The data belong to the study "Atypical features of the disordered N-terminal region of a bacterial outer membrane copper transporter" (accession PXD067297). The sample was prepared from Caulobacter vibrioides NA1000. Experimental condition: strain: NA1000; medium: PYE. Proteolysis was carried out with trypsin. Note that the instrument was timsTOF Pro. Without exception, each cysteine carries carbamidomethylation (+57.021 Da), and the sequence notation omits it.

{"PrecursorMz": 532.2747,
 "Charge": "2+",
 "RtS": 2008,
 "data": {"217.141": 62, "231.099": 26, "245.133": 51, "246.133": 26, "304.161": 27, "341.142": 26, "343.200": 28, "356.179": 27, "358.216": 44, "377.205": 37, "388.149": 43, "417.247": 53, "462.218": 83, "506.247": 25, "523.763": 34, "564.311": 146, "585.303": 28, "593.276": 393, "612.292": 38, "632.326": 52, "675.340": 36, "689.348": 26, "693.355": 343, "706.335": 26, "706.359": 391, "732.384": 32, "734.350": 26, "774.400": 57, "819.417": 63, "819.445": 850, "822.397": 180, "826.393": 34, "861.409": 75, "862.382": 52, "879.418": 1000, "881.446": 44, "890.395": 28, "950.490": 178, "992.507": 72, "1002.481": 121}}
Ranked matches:
1) ALGEEFLER | about even, 50%
2) ALGEEFIER | about even, 50%
I/L variants: identical fragment masses.
Peak annotations for the first candidate: y2 at 304.16, y3 at 417.25, precursor-NH3++ at 523.76, y4 at 564.31, y5-H2O at 675.34, y5 at 693.36, y6 at 822.40, y7-H2O at 861.41, y7 at 879.42, y8 at 992.51
Probable co-eluting peptide: LMLLSETEK, 2+, precursor 532.29. Ions: b2 at 245.13, b3 at 358.22, y3 at 377.21, y4 at 506.25, y5 at 593.28, y6 at 706.36, y7 at 819.45, y8 at 950.49